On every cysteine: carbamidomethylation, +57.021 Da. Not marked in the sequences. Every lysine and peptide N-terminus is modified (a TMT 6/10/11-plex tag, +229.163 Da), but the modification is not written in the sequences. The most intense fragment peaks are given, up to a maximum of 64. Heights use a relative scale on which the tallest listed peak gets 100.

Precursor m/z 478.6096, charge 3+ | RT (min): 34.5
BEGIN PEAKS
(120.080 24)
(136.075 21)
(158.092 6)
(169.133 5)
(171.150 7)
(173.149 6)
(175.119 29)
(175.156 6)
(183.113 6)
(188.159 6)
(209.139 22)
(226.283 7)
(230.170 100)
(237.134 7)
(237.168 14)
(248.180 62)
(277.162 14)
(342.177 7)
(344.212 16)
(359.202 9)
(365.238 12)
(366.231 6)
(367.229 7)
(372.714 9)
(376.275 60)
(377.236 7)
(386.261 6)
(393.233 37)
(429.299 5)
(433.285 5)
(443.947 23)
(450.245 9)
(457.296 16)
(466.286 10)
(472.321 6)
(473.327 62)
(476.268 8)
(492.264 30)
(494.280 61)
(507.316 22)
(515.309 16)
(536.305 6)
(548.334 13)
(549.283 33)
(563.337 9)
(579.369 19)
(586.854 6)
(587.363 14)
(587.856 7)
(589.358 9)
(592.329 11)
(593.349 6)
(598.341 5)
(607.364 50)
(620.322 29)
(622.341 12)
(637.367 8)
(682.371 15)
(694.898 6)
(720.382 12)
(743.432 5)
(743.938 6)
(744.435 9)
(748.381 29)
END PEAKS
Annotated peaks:
m/z 376.275: y1 +K
m/z 473.327: y2 +P
m/z 237.168: y2++
m/z 377.236: b1 +F
m/z 492.264: b2 +N[+0.9840]
m/z 549.283: b3 +G
m/z 620.322: b4 +A
m/z 748.381: b5 +Q
m/z 592.329: a4
m/z 720.382: a5
m/z 342.177: int. QVN
m/z 120.080: imm F
m/z 230.170: whole tag
Suggested sequence: FN[+0.9840]GAQVNPK (confidence 99%)
Modifications: deamidation on N2; Elemental formula: C59[13C]8H106N14[15N]2O18; Backbone bonds with an ion: 7 of 8; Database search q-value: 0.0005; Species: Homo sapiens; Observed mass: 1432.807 Da; Order taken from the database: V6-N7

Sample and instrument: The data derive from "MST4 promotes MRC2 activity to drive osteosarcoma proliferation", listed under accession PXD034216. The sample was taken from Homo sapiens. Experimental condition: strain: SaOS-2; material: osteosarcoma cells; tmt mix: MST4 overexpression and empty vector control, three replicates each. The protein sample was treated with trypsin for digestion. Recorded with HCD fragmentation (instrument: Orbitrap Fusion).